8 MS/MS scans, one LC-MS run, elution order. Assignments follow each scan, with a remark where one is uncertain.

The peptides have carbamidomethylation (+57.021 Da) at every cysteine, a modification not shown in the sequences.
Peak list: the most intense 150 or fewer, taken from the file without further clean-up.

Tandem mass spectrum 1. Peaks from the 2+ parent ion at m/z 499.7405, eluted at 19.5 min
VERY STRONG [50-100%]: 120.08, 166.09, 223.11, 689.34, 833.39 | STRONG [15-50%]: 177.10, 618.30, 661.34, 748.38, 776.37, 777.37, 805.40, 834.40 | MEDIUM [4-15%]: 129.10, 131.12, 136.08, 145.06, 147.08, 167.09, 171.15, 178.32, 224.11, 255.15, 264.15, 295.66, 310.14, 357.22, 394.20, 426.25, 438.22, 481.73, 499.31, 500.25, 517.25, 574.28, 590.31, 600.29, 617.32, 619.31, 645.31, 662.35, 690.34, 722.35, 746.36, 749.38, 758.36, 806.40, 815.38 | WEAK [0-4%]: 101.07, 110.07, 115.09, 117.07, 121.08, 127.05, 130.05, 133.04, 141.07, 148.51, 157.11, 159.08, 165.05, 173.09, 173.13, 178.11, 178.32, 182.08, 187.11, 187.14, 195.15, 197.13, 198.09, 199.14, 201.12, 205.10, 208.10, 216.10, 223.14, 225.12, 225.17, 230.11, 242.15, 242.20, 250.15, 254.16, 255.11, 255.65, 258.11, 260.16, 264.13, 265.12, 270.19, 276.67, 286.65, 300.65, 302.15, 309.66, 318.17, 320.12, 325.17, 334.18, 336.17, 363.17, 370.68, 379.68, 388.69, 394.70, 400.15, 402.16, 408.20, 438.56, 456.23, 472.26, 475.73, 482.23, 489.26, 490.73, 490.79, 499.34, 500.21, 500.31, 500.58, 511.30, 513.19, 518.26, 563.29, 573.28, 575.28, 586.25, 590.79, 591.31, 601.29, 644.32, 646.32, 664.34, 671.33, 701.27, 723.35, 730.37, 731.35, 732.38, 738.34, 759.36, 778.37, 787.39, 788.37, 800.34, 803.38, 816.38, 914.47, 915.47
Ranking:
- RLSCTASGF (99%)
Molecular formula: C41H67N13O14S
Source protein: Immunoglobulin heavy variable 3-49 (IGHV3-49, A0A0A0MS15)
Organism: Homo sapiens
Residues whose order the peaks leave open: R1-L2
Peak assignments: 117.07 is int. SG-CO | 120.08 is imm. F | 121.08 is imm. F isotope | 127.05 is int. SG-H2O | 133.04 is imm. C(cam) | 141.07 is int. AS-H2O | 145.06 is int. SG | 159.08 is int. AS | 166.09 is y(1) | 167.09 is y(1) isotope | 173.09 is int. TA | 173.13 is int. LS-CO | 198.09 is int. ASG-H2O | 201.12 is int. LS | 205.10 is y(2)-H2O | 216.10 is int. ASG | 223.11 is y(2) | 224.11 is y(2) isotope | 242.20 is a(2) | 270.19 is b(2) | 300.65 is b(5)-H2O++ | 309.66 is b(5)++ | 310.14 is y(3) | 336.17 is b(6)-H2O++ | 357.22 is b(3) | 363.17 is y(4)-H2O | 379.68 is b(7)-H2O++ | 388.69 is b(7)++ | 408.20 is b(8)-H2O++ | 489.26 is a(4) | 490.73 is precursor-H2O++ | 517.25 is b(4) | 518.26 is b(4) isotope | 590.31 is a(5) | 591.31 is a(5) isotope | 600.29 is b(5)-H2O | 601.29 is b(5)-H2O isotope | 618.30 is b(5) | 619.31 is b(5) isotope | 661.34 is a(6) | 662.35 is a(6) isotope | 671.33 is b(6)-H2O | 689.34 is b(6) | 690.34 is b(6) isotope | 748.38 is a(7) | 749.38 is a(7) isotope | 758.36 is b(7)-H2O | 759.36 is b(7)-H2O isotope | 776.37 is b(7) | 777.37 is b(7) isotope | 778.37 is b(7) 2nd isotope | 805.40 is a(8) | 806.40 is a(8) isotope | 815.38 is b(8)-H2O | 816.38 is b(8)-H2O isotope | 833.39 is b(8) | 834.40 is b(8) isotope

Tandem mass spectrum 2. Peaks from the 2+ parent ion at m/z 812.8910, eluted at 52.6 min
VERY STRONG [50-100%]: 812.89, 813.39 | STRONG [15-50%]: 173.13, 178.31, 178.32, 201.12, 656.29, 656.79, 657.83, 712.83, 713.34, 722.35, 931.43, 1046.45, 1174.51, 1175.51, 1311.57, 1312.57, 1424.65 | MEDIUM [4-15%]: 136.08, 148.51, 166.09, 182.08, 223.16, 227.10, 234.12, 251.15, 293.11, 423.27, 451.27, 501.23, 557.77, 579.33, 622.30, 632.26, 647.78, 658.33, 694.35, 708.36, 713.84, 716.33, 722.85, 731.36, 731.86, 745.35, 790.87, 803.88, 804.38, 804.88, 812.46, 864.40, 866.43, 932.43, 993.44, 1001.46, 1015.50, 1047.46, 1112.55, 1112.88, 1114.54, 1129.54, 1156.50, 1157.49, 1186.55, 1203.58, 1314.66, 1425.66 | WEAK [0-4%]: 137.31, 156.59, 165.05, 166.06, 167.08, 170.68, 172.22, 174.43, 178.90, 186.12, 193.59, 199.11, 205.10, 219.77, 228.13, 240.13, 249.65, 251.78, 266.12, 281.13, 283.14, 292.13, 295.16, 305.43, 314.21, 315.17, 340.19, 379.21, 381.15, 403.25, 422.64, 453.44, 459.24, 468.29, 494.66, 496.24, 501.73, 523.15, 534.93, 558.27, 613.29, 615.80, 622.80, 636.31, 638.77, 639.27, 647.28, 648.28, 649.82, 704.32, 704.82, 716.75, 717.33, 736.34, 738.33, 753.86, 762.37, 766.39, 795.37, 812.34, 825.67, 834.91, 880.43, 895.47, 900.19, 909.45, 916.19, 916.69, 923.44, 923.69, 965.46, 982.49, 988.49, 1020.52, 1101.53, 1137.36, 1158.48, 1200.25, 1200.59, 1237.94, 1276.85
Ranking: no peptide assigned

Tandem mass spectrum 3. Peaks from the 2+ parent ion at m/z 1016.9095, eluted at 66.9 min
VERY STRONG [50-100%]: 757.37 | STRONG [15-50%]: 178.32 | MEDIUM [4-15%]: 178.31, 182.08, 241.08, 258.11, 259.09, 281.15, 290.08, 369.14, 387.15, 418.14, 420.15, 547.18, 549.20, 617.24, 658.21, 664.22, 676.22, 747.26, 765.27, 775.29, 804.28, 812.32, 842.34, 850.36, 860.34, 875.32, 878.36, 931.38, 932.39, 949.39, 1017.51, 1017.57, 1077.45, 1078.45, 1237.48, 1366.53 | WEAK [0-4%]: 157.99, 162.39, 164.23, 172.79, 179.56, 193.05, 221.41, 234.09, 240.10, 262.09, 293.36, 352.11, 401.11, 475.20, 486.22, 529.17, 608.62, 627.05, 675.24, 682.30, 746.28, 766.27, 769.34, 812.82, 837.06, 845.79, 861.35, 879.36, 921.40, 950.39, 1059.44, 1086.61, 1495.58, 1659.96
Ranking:
- CTGTEDTLAQCEQEEVY (99%)
Molecular formula: C81H125N21O36S2
Source protein: CD5 antigen-like (CD5L, O43866)
Organism: Homo sapiens
Specificity: one end was not made by the enzyme
Residues whose order the peaks leave open: C1-T2, G3-T4, Q13-E15
Peak assignments: 182.08 is y(1) | 234.09 is a(2) | 262.09 is b(2) | 281.15 is y(2) | 369.14 is int. EQE-H2O | 387.15 is int. EQE | 418.14 is int. QCE | 420.15 is b(4) | 486.22 is int. QEEV | 547.18 is int. CEQE | 549.20 is b(5) | 664.22 is b(6) | 747.26 is b(7)-H2O | 765.27 is b(7) | 766.27 is b(7) isotope | 850.36 is a(8) | 860.34 is b(8)-H2O | 861.35 is b(8)-H2O isotope | 878.36 is b(8) | 879.36 is b(8) isotope | 921.40 is a(9) | 931.38 is b(9)-H2O | 932.39 is b(9)-H2O isotope | 949.39 is b(9) | 950.39 is b(9) isotope | 1059.44 is b(10)-H2O | 1077.45 is b(10) | 1078.45 is b(10) isotope | 1237.48 is b(11) | 1366.53 is b(12)

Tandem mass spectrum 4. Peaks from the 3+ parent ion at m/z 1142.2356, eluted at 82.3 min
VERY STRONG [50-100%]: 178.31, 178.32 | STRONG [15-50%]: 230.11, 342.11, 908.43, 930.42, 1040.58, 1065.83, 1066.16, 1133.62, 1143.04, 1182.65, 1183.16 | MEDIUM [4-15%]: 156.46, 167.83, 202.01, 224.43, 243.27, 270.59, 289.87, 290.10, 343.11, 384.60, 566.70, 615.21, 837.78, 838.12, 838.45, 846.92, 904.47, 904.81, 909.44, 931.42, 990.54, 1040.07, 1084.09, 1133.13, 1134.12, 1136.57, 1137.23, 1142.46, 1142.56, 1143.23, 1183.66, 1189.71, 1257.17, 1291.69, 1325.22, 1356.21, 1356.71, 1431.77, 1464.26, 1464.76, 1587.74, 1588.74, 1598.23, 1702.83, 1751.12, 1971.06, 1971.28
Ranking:
- AFTQKTIDRLAGKPTHVN[Deamidated]VSVVM[Oxidation]AEVDGTCY (45%)
- AFTQ[Deamidated]KTIDRLAGKPTHVNVSVVM[Oxidation]AEVDGTCY (35%)
- something else (20%)
Peak assignments (first sequence): 342.11 is y(2) | 343.11 is y(2) isotope | 615.21 is y(5) | 990.54 is b(18)++ | 1040.07 is b(19)++ | 1040.58 is b(19)++ isotope | 1133.13 is b(21)++ | 1133.62 is b(21)++ isotope | 1134.12 is b(21)++ 2nd isotope | 1182.65 is b(22)++ | 1183.16 is b(22)++ isotope | 1183.66 is b(22)++ 2nd isotope | 1291.69 is b(24)++ | 1356.21 is b(25)++ | 1356.71 is b(25)++ isotope

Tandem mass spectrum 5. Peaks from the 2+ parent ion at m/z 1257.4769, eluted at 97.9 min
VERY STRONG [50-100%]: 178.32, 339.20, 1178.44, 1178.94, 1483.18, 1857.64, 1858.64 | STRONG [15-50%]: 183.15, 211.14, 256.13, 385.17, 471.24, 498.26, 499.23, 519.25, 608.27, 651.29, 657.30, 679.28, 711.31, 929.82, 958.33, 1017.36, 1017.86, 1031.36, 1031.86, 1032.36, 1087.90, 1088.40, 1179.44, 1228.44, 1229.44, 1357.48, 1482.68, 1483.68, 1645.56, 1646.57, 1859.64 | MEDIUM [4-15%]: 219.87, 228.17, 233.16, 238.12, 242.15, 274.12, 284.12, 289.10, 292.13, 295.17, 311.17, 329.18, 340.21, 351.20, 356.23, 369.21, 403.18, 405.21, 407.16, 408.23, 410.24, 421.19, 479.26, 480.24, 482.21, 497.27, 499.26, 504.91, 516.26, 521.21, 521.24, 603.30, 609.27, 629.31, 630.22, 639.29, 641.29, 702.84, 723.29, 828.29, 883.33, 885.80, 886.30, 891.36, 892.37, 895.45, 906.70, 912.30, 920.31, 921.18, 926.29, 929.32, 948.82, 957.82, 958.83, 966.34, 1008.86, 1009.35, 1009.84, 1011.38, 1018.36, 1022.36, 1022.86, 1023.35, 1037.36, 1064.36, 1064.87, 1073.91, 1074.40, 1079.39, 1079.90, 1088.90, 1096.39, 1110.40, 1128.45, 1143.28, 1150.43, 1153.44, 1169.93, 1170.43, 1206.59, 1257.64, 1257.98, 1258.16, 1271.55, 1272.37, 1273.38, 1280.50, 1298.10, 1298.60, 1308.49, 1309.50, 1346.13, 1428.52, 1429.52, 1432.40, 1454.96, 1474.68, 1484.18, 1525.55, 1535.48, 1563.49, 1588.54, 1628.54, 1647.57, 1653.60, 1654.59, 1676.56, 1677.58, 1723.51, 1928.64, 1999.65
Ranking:
- SAPLQCPDGCAEGCQCDSGFLY plus a sodium ion in place of a proton (+21.982 Da), site not determined (90%)
Source protein: IgGFc-binding protein (FCGBP, Q9Y6R7)
Organism: Homo sapiens
Peak assignments: 238.12 is b(3)-H2O | 256.13 is b(3) | 274.12 is int. SGF-H2O | 289.10 is int. GCA | 292.13 is int. SGF | 295.17 is y(2) | 339.20 is int. PLQ | 340.21 is int. PLQ isotope | 351.20 is b(4)-H2O | 369.21 is b(4) | 405.21 is int. SGFL | 410.24 is int. APLQ | 479.26 is b(5)-H2O | 480.24 is b(5)-NH3 | 497.27 is b(5) | 499.23 is int. PLQC | 629.31 is a(6) | 630.22 is int. PDGCAE | 639.29 is b(6)-H2O | 657.30 is b(6) | 711.31 is int. PLQCPD | 723.29 is y(6) | 883.33 is y(7) | 1011.38 is y(8) | 1228.44 is y(10) | 1229.44 is y(10) isotope | 1357.48 is y(11) | 1428.52 is y(12) | 1429.52 is y(12) isotope | 1588.54 is y(13) | 1628.54 is y(14)-NH3 | 1645.56 is y(14) | 1646.57 is y(14) isotope | 1647.57 is y(14) 2nd isotope | 1857.64 is y(16) | 1858.64 is y(16) isotope | 1859.64 is y(16) 2nd isotope | 1999.65 is y(17)-H2O

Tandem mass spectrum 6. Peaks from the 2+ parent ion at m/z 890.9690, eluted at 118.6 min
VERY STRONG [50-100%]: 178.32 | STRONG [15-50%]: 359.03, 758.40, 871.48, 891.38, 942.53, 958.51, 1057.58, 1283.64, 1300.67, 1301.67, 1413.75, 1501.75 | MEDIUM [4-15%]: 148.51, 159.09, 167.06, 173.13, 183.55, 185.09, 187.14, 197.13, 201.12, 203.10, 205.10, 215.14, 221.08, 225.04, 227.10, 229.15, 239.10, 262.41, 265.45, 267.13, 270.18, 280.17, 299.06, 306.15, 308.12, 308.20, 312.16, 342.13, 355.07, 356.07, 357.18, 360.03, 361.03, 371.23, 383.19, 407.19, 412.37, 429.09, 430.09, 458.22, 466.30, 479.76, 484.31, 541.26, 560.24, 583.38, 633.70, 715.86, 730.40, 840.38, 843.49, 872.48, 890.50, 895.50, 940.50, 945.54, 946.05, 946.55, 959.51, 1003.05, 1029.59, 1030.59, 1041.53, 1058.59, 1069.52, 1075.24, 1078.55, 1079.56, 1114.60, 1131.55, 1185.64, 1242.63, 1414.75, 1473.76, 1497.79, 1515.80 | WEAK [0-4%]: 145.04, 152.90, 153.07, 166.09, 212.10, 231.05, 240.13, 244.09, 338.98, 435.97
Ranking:
- ATRGLCVLSVGAN[Deamidated]LTTF (90%)
Molecular formula: C77H129N21O25S
Source protein: IgGFc-binding protein (FCGBP, Q9Y6R7)
Organism: Homo sapiens
Residues whose order the peaks leave open: A1-V7
Peak assignments: 166.09 is y(1) | 244.09 is int. GAN[Deamidated] | 267.13 is y(2) | 357.18 is int. GAN[Deamidated]L | 479.76 is b(9)++ | 730.40 is a(7) | 758.40 is b(7) | 843.49 is a(8) | 871.48 is b(8) | 872.48 is b(8) isotope | 940.50 is b(9)-H2O | 958.51 is b(9) | 959.51 is b(9) isotope | 1029.59 is a(10) | 1030.59 is a(10) isotope | 1057.58 is b(10) | 1058.59 is b(10) isotope | 1114.60 is b(11) | 1185.64 is b(12) | 1283.64 is b(13)-NH3 | 1300.67 is b(13) | 1301.67 is b(13) isotope | 1413.75 is b(14) | 1414.75 is b(14) isotope

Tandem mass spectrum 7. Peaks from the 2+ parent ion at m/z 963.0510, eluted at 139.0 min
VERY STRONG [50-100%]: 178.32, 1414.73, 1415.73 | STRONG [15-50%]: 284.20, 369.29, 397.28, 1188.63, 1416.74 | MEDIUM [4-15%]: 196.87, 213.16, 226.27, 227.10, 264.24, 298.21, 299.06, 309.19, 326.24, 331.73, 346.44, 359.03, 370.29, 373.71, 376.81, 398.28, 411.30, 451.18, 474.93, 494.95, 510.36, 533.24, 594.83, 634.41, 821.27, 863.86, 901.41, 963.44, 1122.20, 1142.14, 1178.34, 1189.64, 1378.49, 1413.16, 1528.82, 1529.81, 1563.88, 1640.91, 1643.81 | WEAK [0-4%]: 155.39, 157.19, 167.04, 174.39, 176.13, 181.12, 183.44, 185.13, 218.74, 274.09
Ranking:
- LVALIPEPSAQQLREIF picked at isotope +1 (90%)
Molecular formula: C89H146N22O25
Source protein: Apolipoprotein B-100 (APOB, P04114)
Organism: Homo sapiens
Residues whose order the peaks leave open: L1-V2, P6-E7, P8-F17
Peak assignments: 213.16 is b(2) | 284.20 is b(3) | 298.21 is int. ALI | 369.29 is a(4) | 370.29 is a(4) isotope | 397.28 is b(4) | 398.28 is b(4) isotope | 510.36 is b(5) | 594.83 is y(10)++ | 1188.63 is y(10) | 1189.64 is y(10) isotope | 1414.73 is y(12) | 1415.73 is y(12) isotope | 1416.74 is y(12) 2nd isotope | 1640.91 is y(14)

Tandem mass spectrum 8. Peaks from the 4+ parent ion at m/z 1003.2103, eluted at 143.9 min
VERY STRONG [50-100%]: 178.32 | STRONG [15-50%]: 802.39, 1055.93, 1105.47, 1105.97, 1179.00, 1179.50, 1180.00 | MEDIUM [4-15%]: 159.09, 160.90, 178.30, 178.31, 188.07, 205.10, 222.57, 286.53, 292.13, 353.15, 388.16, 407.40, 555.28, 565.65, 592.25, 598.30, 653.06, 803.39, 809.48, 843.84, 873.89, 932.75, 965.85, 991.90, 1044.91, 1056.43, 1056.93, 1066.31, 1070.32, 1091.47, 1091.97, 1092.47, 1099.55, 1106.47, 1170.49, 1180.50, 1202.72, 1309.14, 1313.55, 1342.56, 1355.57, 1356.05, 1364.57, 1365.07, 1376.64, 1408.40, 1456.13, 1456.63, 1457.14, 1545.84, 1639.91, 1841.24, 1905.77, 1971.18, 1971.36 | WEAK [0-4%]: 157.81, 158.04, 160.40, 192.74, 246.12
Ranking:
- HGAVCGLCGNMDRNPNNDQVFPN[Deamidated]GTLAPSIPIWGGSW (90%)
Molecular formula: C173H257N51O54S3
Source protein: IgGFc-binding protein (FCGBP, Q9Y6R7)
Organism: Homo sapiens
Residues whose order the peaks leave open: H1-D18, P22-G24, T25-A27, P28-I30, P31-I32, W33-G35
Peak assignments: 159.09 is imm. W | 205.10 is y(1) | 292.13 is y(2) | 388.16 is y(4)-H2O | 555.28 is int. PN[Deamidated]GTLA | 592.25 is y(5) | 598.30 is int. PIWGGS | 802.39 is y(7) | 803.39 is y(7) isotope | 991.90 is b(18)++ | 1055.93 is b(19)++ | 1056.43 is b(19)++ isotope | 1056.93 is b(19)++ 2nd isotope | 1099.55 is y(10) | 1105.47 is b(20)++ | 1105.97 is b(20)++ isotope | 1106.47 is b(20)++ 2nd isotope | 1170.49 is b(21)-NH3++ | 1179.00 is b(21)++ | 1179.50 is b(21)++ isotope | 1180.00 is b(21)++ 2nd isotope | 1180.50 is b(21)++ 3rd isotope | 1313.55 is b(24)++ | 1355.57 is b(25)-NH3++ | 1456.13 is b(27)++ | 1456.63 is b(27)++ isotope | 1457.14 is b(27)++ 2nd isotope

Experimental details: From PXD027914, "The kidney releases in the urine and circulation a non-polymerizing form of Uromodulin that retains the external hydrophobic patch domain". Species: Homo sapiens. Conditions of this sample: method: Orbitrap Fusion Lumos, chymotrypsin digest, EThcD. The proteins were cleaved with chymotrypsin. Spectra were acquired by HCD fragmentation.